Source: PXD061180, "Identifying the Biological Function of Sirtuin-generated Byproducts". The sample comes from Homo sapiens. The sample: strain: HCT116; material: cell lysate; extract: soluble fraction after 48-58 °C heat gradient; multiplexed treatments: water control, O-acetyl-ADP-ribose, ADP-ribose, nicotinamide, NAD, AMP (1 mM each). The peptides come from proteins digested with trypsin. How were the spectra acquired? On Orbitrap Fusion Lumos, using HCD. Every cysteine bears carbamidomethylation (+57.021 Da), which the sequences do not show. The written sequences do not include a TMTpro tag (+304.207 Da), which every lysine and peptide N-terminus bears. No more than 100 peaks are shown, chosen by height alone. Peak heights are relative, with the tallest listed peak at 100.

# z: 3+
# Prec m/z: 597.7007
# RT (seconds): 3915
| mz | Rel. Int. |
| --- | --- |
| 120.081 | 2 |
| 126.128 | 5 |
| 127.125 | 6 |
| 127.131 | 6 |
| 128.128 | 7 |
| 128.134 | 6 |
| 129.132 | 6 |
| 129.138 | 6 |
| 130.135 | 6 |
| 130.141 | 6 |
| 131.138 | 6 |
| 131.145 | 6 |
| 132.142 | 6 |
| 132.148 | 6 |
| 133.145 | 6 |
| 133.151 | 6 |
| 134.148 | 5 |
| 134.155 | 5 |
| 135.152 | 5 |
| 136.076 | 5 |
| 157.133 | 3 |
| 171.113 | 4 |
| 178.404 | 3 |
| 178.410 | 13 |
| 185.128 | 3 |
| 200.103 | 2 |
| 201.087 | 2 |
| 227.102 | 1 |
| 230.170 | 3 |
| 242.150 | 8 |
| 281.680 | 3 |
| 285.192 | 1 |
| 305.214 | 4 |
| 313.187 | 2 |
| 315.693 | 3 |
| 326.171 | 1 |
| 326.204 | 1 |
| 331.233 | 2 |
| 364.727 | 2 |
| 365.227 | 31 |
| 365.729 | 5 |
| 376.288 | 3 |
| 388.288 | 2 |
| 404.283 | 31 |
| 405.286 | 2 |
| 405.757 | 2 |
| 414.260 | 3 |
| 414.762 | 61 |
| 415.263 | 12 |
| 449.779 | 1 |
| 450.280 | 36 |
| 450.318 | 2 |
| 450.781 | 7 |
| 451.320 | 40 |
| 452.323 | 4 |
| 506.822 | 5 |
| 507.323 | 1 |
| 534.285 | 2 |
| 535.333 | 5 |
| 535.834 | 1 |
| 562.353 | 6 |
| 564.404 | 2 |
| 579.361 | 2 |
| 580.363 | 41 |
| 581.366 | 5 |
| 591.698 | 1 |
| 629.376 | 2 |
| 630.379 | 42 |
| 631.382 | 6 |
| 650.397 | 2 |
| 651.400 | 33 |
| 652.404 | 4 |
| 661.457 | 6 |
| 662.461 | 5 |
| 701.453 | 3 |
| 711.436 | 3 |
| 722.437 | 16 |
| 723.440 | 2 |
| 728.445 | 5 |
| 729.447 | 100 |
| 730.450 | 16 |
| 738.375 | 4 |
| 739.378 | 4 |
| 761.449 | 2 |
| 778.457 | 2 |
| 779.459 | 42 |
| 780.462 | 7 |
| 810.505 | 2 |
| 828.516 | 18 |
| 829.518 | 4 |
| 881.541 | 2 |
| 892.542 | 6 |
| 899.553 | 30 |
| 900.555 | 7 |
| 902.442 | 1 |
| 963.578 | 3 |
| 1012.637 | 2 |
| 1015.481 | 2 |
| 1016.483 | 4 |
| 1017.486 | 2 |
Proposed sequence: VPEVVALGAAEK - 99%
Chemical formula: C69[13C]14H141N15[15N]4O23
Calculated mass: 1790.0799 Da
Precursor error: +0.2 ppm
Matched intensity: 71%
Cleavages seen: 10 of 11
From protein: TNFAIP3-interacting protein 1 (TNIP1, Q15025)
Organism: Homo sapiens
Observed mass: 1790.080 Da
Interpreted peaks:
451.320,y1
580.363,y2
651.400,y3
326.204,y3++
722.437,y4
779.459,y5
892.542,y6
963.578,y7
404.283,b1
630.379,b3
729.447,b4
828.516,b5
899.553,b6
1012.637,b7
562.353,y2-H2O
281.680,y2-H2O++
761.449,y5-H2O
711.436,b4-H2O
810.505,b5-H2O
881.541,b6-H2O
376.288,a1
701.453,a4
591.698,parent-H2O+++
157.133,int AL-CO
171.113,int VA
185.128,int AL
200.103,int GAA
201.087,int AE
227.102,int PE
242.150,int ALG
313.187,int ALGA
326.171,int PEV
305.214,cleaved tag
126.128,reporter ion
127.125,reporter ion
127.131,reporter ion
128.128,reporter ion
128.134,reporter ion
129.132,reporter ion
129.138,reporter ion
130.135,reporter ion
130.141,reporter ion
131.138,reporter ion
131.145,reporter ion
132.142,reporter ion
132.148,reporter ion
133.145,reporter ion
133.151,reporter ion
134.148,reporter ion
134.155,reporter ion
135.152,reporter ion
405.286,b1 iso1
452.323,y1 iso1
581.366,y2 iso1
631.382,b3 iso1
652.404,y3 iso1
723.440,y4 iso1
730.450,b4 iso1
780.462,y5 iso1
829.518,b5 iso1
900.555,b6 iso1